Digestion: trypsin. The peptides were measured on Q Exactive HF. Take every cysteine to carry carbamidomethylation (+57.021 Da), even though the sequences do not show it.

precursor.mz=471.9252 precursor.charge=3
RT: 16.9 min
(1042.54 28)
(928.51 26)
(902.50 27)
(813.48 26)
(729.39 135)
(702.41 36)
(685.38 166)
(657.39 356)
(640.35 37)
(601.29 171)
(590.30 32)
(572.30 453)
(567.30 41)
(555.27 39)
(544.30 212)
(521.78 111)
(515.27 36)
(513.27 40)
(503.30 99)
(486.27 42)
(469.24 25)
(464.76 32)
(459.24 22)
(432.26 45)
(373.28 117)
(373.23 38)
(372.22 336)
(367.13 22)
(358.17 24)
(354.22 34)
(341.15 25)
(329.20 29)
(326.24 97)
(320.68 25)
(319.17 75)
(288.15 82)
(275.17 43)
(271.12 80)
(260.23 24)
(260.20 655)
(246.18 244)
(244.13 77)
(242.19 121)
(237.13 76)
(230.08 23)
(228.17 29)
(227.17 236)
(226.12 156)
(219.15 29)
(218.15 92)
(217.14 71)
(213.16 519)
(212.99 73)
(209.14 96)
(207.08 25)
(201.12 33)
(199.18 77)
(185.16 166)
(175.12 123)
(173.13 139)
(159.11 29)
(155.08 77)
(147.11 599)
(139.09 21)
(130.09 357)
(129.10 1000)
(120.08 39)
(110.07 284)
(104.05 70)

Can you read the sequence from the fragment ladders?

With a charge of 3+, the precursor at m/z 471.9252 amounts to 1412.754 Da as a neutral molecule.

y series read C-terminus first; origin at water plus a proton (19.018):
y1 147.11: +128.09 = K
y2 218.15: +71.04 = A
y3 275.17: +57.02 = G
y4 372.22: +97.05 = P
y5 486.27: +114.05 = N
y6 601.29: +115.02 = D
y7 729.39: +128.10 = K
Intact peptide (MH+) less the final y ion: 684.37 = unidentified residues

The b series goes from the N-terminus, and its starting value is a proton (1.007):
b2 288.15: +287.14 = a gap consistent with M + R, or T + W
b4 515.27: +227.12 = a gap consistent with A + R, or L/I + N, or Q + V
b5 572.30: +57.03 = G
b6 685.38: +113.08 = L/I
b7 813.48: +128.10 = K
b8 928.51: +115.03 = D
b9 1042.54: +114.03 = N

Result: (287.14 Da)(227.12 Da)GLKDNPGAK, incomplete where a mass is shown. L = Leu or Ile.

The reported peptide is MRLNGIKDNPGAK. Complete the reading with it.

287.14: MR, 287.142 by calculation
227.12: LN, 227.127 by calculation
Whole peptide: calculated 1412.756 Da, measured 1412.754.

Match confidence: confident, 99%
Marked peaks: M immonium = 104.05 | y(1)-18 = 129.10 | y(1)-17 = 130.09 | y(1) = 147.11 | y(2)-17 = 201.12 | y(2) = 218.15 | int(PGA) = 226.12 | b(2)-17 = 271.12 | y(3) = 275.17 | b(2) = 288.15 | y(4)-18 = 354.22 | int(KDN) = 358.17 | y(4) = 372.22 | a(3) = 373.23 | b(8)^2+ = 464.76 | y(5)-17 = 469.24 | y(5) = 486.27 | b(9)-17^2+ = 513.27 | b(4) = 515.27 | b(9)^2+ = 521.78 | a(5) = 544.30 | b(5)-17 = 555.27 | b(5) = 572.30 | b(11)-17^2+ = 590.30 | y(6) = 601.29 | a(6) = 657.39 | b(6) = 685.38 | y(7) = 729.39 | b(7) = 813.48 | b(8) = 928.51 | b(9) = 1042.54